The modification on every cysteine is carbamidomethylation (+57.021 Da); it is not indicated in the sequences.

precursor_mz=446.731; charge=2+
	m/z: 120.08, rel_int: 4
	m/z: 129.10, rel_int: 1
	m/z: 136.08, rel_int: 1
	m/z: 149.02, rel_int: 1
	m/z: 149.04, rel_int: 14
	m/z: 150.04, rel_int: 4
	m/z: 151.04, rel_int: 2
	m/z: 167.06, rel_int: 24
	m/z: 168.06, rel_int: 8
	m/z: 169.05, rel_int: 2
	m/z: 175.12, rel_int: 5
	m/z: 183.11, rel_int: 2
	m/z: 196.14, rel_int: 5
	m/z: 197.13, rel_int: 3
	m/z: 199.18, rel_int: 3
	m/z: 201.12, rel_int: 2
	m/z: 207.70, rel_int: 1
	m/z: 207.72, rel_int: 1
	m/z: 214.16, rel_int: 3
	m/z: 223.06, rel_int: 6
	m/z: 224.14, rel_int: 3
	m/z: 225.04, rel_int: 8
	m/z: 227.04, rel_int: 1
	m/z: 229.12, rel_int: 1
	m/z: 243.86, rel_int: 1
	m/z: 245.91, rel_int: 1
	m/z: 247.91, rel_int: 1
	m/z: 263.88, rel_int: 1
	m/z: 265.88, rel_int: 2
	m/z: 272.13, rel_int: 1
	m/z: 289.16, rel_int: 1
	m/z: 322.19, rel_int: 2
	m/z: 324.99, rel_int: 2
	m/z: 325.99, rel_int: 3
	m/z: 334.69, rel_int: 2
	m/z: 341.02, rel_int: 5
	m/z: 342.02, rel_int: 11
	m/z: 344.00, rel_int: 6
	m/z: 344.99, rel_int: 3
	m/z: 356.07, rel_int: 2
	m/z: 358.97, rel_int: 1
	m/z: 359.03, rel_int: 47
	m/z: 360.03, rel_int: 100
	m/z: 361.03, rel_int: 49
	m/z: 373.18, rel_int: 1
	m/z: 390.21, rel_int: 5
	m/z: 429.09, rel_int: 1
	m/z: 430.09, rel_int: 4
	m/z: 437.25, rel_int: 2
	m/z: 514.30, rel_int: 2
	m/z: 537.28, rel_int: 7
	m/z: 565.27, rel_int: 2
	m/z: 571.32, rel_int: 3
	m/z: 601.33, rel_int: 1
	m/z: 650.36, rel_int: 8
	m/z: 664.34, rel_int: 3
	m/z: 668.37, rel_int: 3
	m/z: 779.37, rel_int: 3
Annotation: y1 +R at 175.12; y2 +F at 322.19; y4 +NE at 565.27; y5 +V at 664.34; y6 +D at 779.37; b2 +LD at 229.12; a2 at 201.12; immonium F at 120.08
Call: LDVNEFR
Assignment confidence: probable, 90%
Molecular formula: C39H61N11O13 | Calculated mass: 891.4450 Da | Order not shown by the fragments: N4-E5

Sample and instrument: The digesting enzyme was trypsin. Mass spectrometer: Q Exactive. Fragmentation method: HCD.